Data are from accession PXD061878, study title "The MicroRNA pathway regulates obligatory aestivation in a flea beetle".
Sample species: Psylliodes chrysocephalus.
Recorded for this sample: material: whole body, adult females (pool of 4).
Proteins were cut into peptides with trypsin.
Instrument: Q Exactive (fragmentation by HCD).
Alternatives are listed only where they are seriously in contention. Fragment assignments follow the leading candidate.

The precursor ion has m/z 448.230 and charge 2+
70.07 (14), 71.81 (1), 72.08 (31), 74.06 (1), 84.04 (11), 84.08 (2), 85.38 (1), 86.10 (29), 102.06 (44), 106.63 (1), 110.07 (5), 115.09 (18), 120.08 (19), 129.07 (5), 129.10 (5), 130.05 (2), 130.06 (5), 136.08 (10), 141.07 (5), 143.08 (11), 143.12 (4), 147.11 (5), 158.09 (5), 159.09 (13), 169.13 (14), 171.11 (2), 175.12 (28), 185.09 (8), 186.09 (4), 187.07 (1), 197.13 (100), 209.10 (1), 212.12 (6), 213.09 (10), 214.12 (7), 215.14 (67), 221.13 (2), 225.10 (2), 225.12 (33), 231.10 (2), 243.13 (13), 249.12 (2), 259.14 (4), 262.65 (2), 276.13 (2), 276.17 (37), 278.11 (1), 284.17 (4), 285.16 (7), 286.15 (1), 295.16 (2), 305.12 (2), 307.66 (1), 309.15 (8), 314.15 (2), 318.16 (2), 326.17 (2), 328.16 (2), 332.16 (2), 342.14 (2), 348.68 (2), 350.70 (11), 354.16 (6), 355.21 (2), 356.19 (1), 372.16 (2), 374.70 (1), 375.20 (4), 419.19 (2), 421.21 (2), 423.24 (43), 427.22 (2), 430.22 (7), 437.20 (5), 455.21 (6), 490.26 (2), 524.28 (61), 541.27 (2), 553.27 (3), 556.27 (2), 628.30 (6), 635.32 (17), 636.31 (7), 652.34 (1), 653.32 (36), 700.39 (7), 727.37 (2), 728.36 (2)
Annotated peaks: 74.06: immonium T | 84.04: immonium E-H2O | 86.10: immonium L/I | 102.06: a1 | 120.08: immonium F | 158.09: y1-NH3 | 175.12: y1 | 213.09: internal-ET-H2O | 215.14: a2 | 221.13: internal-TF-CO | 225.12: b2-H2O | 231.10: internal-ET | 243.13: b2 | 249.12: internal-TF | 259.14: y2-NH3 | 262.65: y4^2 | 276.17: y2 | 318.16: y5-H2O^2 | 354.16: b3-H2O | 374.70: y6-H2O^2 | 423.24: y3 | 455.21: b4-H2O | 524.28: y4 | 635.32: y5-H2O | 653.32: y5
Best match: ELETFTR (99%)
Modifications: none
Elemental formula: C39H62N10O14
Calculated monoisotopic mass: 894.4447 Da
Protein match: Uncharacterized protein (PSYICH_LOCUS14928, A0A9P0GMS7)
Organism: Psylliodes chrysocephalus
Neutral mass: 894.445 Da
Order not shown by the fragments: E1-L2